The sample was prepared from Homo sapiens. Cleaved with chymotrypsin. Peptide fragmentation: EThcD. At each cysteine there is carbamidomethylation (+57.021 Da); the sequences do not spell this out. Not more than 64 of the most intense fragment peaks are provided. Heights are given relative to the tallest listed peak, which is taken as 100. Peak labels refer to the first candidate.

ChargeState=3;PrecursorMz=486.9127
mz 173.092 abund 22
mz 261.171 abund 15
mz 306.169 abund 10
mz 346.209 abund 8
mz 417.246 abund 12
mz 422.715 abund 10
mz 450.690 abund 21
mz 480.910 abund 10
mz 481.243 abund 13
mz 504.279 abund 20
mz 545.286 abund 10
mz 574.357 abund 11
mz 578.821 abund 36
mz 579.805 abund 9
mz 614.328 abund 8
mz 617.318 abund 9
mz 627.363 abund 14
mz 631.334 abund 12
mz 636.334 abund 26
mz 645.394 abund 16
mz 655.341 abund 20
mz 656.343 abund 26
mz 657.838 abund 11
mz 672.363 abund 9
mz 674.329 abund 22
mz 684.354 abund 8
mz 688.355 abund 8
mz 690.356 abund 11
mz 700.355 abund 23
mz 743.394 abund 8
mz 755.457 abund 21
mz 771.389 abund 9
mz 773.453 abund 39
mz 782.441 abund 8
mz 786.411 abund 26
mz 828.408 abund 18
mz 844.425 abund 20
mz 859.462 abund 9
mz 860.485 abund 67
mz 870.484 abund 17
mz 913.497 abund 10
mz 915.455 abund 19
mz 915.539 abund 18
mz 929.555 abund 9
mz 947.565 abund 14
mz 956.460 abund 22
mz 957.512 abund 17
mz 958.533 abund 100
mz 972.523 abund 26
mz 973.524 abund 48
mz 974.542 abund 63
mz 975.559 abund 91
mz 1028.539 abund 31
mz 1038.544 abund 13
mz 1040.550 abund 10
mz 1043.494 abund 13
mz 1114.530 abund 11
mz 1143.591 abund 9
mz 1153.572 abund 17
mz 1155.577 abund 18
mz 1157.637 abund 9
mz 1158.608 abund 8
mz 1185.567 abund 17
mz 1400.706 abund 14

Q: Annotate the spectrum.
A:
y_7: 844.425
y_7 2+: 422.715
z_4: 545.286
z_5: 674.329
z_7: 828.408
z_8: 956.460
z_9: 1043.494
z_10: 1114.530
z_11: 1185.567
c_3: 346.209
c_4: 417.246
c_5: 504.279
c_8: 786.411
c_9: 915.455
c_10: 1028.539
c_11 2+: 578.821
c_12 2+: 636.334
y_12-H2O 2+: 656.343
c_6-H: 631.334
prec-H2O 3+: 480.910
prec-NH3 3+: 481.243

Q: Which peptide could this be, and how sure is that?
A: EKAASQPGELKDW
Conf.: secure, 99%
Lower-ranked matches: nothing close

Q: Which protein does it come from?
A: Carboxypeptidase E (CPE, P16870), residues 163 to 175.

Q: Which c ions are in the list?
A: c3, c4, c5, c8, c9, c10, c11 and c12.